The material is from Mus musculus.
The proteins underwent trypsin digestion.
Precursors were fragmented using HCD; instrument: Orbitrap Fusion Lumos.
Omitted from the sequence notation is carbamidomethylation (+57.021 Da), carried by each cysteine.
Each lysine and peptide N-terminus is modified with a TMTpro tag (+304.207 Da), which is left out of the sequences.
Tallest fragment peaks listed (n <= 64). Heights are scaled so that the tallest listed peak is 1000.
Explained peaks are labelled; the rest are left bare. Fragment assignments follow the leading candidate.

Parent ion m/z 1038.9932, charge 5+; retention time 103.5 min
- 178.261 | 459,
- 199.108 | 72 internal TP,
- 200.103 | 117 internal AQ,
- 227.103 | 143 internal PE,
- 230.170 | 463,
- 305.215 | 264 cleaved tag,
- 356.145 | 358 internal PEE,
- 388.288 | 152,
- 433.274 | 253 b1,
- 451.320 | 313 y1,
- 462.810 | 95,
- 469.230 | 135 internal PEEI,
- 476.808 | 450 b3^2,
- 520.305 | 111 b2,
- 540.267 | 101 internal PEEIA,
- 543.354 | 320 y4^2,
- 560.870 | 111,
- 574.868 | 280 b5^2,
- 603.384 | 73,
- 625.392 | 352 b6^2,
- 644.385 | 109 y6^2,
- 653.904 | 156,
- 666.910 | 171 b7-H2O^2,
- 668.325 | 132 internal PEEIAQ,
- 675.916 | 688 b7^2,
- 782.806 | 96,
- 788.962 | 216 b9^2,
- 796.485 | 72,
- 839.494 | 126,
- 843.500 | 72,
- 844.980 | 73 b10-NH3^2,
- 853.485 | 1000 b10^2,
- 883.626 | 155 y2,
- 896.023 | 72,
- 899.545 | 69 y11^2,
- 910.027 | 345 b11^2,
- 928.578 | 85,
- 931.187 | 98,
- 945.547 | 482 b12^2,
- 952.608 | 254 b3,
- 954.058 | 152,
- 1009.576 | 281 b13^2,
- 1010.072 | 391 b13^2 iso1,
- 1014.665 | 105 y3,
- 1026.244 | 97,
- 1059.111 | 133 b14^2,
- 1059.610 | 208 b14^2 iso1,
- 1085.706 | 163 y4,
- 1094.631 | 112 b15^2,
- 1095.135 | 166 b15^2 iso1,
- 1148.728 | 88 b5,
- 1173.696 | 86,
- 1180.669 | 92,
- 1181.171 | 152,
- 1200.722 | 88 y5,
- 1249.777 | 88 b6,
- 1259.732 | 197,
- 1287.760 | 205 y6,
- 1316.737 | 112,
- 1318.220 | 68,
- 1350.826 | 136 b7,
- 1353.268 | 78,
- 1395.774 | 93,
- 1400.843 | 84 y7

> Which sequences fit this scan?
QSKPVTTPEEIAQVATISANGDKDIGNIISDAMKK (almost certain, 99%)

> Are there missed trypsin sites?
Count: 2. Location: after K23 and K34.

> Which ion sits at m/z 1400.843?
Ion: y7. m/z: 1400.843. Corresponds to the last 7 residues (ISDAMKK), charge 1+.

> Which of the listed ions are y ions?
y1, y2, y3, y4, y5, y6, y7 and y11.